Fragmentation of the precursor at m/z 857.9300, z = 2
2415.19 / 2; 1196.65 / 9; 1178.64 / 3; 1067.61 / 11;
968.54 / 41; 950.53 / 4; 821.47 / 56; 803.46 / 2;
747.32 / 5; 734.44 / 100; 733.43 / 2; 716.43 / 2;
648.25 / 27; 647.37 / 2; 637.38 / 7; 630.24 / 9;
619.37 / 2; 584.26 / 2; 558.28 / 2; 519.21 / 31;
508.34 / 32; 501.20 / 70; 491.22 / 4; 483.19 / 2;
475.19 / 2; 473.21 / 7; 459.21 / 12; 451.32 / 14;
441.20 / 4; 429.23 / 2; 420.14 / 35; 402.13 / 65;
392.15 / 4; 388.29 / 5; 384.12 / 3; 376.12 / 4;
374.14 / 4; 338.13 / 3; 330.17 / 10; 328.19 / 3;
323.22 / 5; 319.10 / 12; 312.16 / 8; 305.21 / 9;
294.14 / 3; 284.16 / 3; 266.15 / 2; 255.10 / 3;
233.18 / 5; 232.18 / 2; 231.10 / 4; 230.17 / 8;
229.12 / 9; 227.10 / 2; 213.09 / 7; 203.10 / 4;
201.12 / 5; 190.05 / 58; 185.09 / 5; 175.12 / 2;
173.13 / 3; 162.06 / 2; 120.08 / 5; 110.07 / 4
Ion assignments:
| m/z | ion |
|---|---|
| 451.32 | y1 +K[+304.2071] |
| 508.34 | y2 +G |
| 637.38 | y3 +E |
| 734.44 | y4 +P |
| 821.47 | y5 +S |
| 968.54 | y6 +F |
| 1067.61 | y7 +V |
| 1196.65 | y8 +E |
| 190.05 | b1 +[+42.0106]-M[+15.9949] |
| 319.10 | b2 +E |
| 420.14 | b3 +T |
| 519.21 | b4 +V |
| 648.25 | b5 +E |
| 747.32 | b6 +V |
| 619.37 | y3-18 |
| 716.43 | y4-18 |
| 803.46 | y5-18 |
| 950.53 | y6-18 |
| 1178.64 | y8-18 |
| 255.10 | b2-64 |
| 402.13 | b3-18 |
| 501.20 | b4-18 |
| 584.26 | b5-64 |
| 630.24 | b5-18 |
| 162.06 | a1 |
| 392.15 | a3 |
| 491.22 | a4 |
| 173.13 | internal TV-28 |
| 185.09 | internal SP |
| 201.12 | internal TV |
| 203.10 | internal ET-28 |
| 213.09 | internal ET-18 |
| 227.10 | internal PE |
| 229.12 | internal VE |
| 231.10 | internal ET |
| 312.16 | internal ETV-18 |
| 328.19 | internal VEV |
| 330.17 | internal ETV |
| 429.23 | internal TVEV |
| 459.21 | internal ETVE |
| 120.08 | imm(F) |
| 305.21 | cleaved tag |
Proposed sequence: [+42.0106]-M[+15.9949]ETVEVFSPEGK[+304.2071]
P(correct): 99%
Not ruled out: none in contention
Molecular formula: C69[13C]7H120N14[15N]2O26S
Theoretical neutral mass: 1713.8456 Da
Precursor error: -0.1 ppm
Share of listed intensity explained: 90%
Cleavages seen: 11 of 11
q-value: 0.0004
Protein's organism: Python bivittatus
Observed mass: 1713.845 Da

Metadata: Source organism: Python bivittatus. Recorded for this sample: material: heart ventricle tissue; mixed: pooled feeding timepoints (TMT multiplex). Peptides were produced with trypsin as the protease. Spectra were acquired on Q Exactive HF-X. Fragment m/z values are singly charged equivalents where a charge could be assigned, and as recorded otherwise.